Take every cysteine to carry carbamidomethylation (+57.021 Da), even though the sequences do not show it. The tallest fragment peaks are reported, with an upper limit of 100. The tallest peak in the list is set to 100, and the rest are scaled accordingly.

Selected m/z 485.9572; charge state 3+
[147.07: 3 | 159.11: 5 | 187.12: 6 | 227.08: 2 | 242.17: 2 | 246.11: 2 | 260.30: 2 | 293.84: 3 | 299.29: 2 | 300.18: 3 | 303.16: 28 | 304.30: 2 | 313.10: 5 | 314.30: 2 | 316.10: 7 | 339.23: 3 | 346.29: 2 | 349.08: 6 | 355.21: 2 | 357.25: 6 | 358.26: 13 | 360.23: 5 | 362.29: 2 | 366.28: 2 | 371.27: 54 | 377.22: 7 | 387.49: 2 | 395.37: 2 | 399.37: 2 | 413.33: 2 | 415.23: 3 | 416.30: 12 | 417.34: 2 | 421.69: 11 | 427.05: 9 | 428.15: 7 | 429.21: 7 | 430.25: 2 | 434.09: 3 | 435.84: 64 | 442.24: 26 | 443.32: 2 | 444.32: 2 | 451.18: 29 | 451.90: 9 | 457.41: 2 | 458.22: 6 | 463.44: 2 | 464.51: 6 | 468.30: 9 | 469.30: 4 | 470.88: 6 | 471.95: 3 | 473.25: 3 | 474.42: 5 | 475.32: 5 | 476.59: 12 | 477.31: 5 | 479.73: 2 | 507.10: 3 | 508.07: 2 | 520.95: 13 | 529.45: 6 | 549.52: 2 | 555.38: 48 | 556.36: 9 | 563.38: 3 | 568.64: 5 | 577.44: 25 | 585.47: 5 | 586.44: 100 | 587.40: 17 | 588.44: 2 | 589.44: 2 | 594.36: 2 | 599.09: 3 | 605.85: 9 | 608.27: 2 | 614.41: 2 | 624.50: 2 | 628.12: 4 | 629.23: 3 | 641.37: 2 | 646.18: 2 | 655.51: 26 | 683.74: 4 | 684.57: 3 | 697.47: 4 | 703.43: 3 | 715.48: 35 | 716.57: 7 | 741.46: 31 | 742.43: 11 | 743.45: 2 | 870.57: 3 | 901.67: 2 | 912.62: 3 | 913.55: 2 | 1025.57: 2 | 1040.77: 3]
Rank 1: KLAEIWEGILGVK
Chance of being right: 0.99
Mods: none | Chemical formula: C69H114N16O18 | Share of listed intensity explained: 69% | Bond coverage: 10 of 12 | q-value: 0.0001 | Neutral mass: 1454.850 Da | Residues whose order the peaks leave open: K1-L2, A3-E4
Explained peaks: y1 147.07; W immonium 159.11; b2 242.17; y6^2 293.84; y3 303.16; y7^2 358.26; b6^2 371.27; y4 416.30; y4+i 417.34; b7-H2O^2 427.05; b7^2 435.84; b4 442.24; b4+i 443.32; y8^2 451.18; b9^2 520.95; y5 529.45; b5 555.38; b5+i 556.36; b10^2 577.44; y6 586.44; y6+i 587.40; b11^2 605.85; b12^2 or y12-H2O^2 655.51; y7 715.48; y7+i 716.57; b6 741.46; b6+i 742.43; b7 870.57

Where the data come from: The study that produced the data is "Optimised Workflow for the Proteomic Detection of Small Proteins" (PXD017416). The biological source of the sample is Bacillus subtilis subsp. subtilis str. 168. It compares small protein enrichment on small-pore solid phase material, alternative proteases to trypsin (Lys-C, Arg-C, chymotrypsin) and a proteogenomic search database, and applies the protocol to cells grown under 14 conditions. Sample conditions: strain: 168 trp+; material: cells; extract: trypsin digest; method: LTQ Orbitrap Elite, CID. The digesting enzyme was trypsin. Note that fragmentation was by CID. The fragment scans are low resolution (about ±0.5 m/z).